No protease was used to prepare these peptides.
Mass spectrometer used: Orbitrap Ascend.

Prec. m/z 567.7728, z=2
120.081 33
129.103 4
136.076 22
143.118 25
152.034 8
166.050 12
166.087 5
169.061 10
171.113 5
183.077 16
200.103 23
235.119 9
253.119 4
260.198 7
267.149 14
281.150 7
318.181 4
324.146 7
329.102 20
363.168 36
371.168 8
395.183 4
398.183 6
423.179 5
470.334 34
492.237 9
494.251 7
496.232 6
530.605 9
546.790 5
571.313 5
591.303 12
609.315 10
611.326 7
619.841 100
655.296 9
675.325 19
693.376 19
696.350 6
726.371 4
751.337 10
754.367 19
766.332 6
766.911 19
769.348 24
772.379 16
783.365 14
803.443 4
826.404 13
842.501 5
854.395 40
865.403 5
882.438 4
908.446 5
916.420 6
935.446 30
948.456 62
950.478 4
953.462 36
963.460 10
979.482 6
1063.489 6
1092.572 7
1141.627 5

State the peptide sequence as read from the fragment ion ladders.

Precursor m/z 567.7728, charge 2+, neutral mass 1133.531 Da.

y-ion series, C-terminus onward, starting at 19.018 (water plus a proton):
y2 281.150: +262.132 = a gap, perhaps V + Y
y(n) 675.325: +394.175 = a gap that this step does not resolve
y(n) 772.379: +97.054 = P
y(n) 935.446: +163.067 = Y
y(n) 1063.489: +128.043 = Q
From the last y ion to the whole peptide (MH+): 71.05 = A

b series (read from the N-terminus; start 1.007, a proton):
b2 200.103: +199.096 = a gap, perhaps A + Q
b3 363.168: +163.065 = Y
b(n) 783.365: +420.197 = a gap that this step does not resolve
b(n) 854.395: +71.030 = A
b(n) 953.462: +99.067 = V
Delta (MH+ - H2O - last b): 163.07 = Y

Joining the ladders at b 783.365 and y 675.325: 323.14 = a gap, perhaps H + W

Together the steps give AQYP(323.14 Da)AVY, with each open stretch written as its mass.

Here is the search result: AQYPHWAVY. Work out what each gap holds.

- HW: calculated 323.138, observed 323.14
Peptide mass: 1133.529 Da (calculated).

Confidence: very high
Fragment matches: [(136.076, "immonium Y"), (183.077, "b2-NH3"), (200.103, "b2"), (281.150, "y2"), (363.168, "b3"), (395.183, "int. HWA"), (398.183, "int. YPH"), (492.237, "int. PHWA"), (494.251, "int. HWAV"), (591.303, "int. PHWAV"), (675.325, "y5"), (766.332, "b6-NH3"), (772.379, "y6"), (783.365, "b6"), (826.404, "a7"), (854.395, "b7"), (935.446, "y7"), (953.462, "b8"), (1063.489, "y8")]